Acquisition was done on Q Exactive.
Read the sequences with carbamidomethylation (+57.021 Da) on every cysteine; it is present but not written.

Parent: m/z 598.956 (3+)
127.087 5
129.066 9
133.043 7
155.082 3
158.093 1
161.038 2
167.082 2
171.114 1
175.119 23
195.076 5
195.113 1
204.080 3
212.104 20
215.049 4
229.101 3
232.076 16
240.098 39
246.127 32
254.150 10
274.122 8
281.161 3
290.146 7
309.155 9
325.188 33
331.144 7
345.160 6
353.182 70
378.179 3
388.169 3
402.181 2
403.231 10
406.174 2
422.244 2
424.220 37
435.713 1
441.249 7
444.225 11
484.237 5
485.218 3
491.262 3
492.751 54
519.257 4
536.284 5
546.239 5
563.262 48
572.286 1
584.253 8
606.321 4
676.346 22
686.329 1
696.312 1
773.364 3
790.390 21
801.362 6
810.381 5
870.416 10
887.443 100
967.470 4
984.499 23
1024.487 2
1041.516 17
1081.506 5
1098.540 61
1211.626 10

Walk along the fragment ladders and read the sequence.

The uncharged mass of the precursor at m/z 598.956 (3+) is 1793.846 Da.

Reading the y ions from the C-terminus, with water plus a proton (19.018) as the start:
y1 175.119: +156.101 = R
y2 290.146: +115.027 = D
y3 403.231: +113.085 = L/I
y4 563.262: +160.031 = C(+57.02)
y5 676.346: +113.084 = L/I
y6 790.390: +114.044 = N
y7 887.443: +97.053 = P
y8 984.499: +97.056 = P
y9 1041.516: +57.017 = G
y10 1098.540: +57.024 = G
y11 1211.626: +113.086 = L/I
Beyond the last y ion, up to the whole peptide (MH+): 583.23 = a gap, left open

From the N-terminus, the b series, with one proton (1.007) as its origin:
b 240.098: +239.091 = a gap, left open
b 353.182: +113.084 = L/I
b 424.220: +71.038 = A
b 584.253: +160.033 = C(+57.02)

Combined: [239.091 Da]LACLGGPPNLCLDR. These steps give only the mass of each gap. L stands for leucine or isoleucine, which have the same mass.

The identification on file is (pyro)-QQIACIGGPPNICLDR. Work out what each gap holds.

239.091 = (pyro)-QQ (calculated 239.091)
Its calculated mass is 1793.855 Da, and the precursor gives 1793.846.

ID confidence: very high
Peak annotations: {"y7": 887.443, "b3": 353.182, "y10": 1098.540, "y8^2+": 492.751, "y4": 563.262, "b2": 240.098, "b4": 424.220, "a3": 325.188, "internal-CI-CO": 246.127, "y8": 984.499, "y1": 175.119, "y5": 676.346, "y6": 790.390, "a2": 212.104, "y9": 1041.516, "internal-AC": 232.076, "y7^2+": 444.225, "y11": 1211.626, "y3": 403.231, "y7-NH3": 870.416, "internal-PPN": 309.155, "internal-CI": 274.122, "b5": 584.253, "immonium C(cam)": 133.043, "internal-CIG": 331.144, "y2": 290.146, "internal-IAC": 345.160, "internal-GP-CO": 127.087, "y8-NH3^2+": 484.237, "y10-NH3": 1081.506, "y4-NH3": 546.239, "y14^3+": 519.257, "y11^2+": 606.321, "y8-NH3": 967.470, "internal-AC-CO": 204.080, "internal-GP": 155.082, "y6-NH3": 773.364, "internal-PNIC": 485.218, "internal-NIC": 388.169, "y9-NH3": 1024.487, "internal-ACIG": 402.181, "internal-PPNI": 422.244, "internal-PP": 195.113, "y12^2+": 686.329, "y7-NH3^2+": 435.713, "internal-IG": 171.114, "y1-NH3": 158.093}